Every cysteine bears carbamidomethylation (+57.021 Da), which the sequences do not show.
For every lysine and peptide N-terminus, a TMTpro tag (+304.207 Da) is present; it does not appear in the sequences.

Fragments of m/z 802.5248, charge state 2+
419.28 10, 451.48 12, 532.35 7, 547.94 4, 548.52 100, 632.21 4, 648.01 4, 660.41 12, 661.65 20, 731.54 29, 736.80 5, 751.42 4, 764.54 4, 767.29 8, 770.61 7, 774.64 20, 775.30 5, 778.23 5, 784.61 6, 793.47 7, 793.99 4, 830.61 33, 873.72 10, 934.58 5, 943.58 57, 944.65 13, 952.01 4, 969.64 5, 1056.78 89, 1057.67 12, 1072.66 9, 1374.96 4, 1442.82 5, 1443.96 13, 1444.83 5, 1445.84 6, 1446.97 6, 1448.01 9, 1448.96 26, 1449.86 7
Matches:
  NIQAVLLPK [0.99]
Chemical formula: C62[13C]14H132N14[15N]4O18 | Precursor error: +2.0 ppm | Explained intensity: 70% | Measured neutral mass: 1603.035 Da
Peak annotations:
* 451.48 = y1
* 548.52 = y2
* 661.65 = y3
* 774.64 = y4
* 873.72 = y5
* 1072.66 = y7
* 419.28 = b1
* 532.35 = b2
* 660.41 = b3
* 731.54 = b4
* 830.61 = b5
* 943.58 = b6
* 1056.78 = b7
* 1057.67 = b7 13C

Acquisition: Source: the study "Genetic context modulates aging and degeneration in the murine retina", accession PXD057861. The sample under study is from Mus musculus. Digestion protease: trypsin. For these measurements the instrument was Orbitrap Eclipse and fragmentation was done by CID. Fragment tolerance: 0.5 m/z.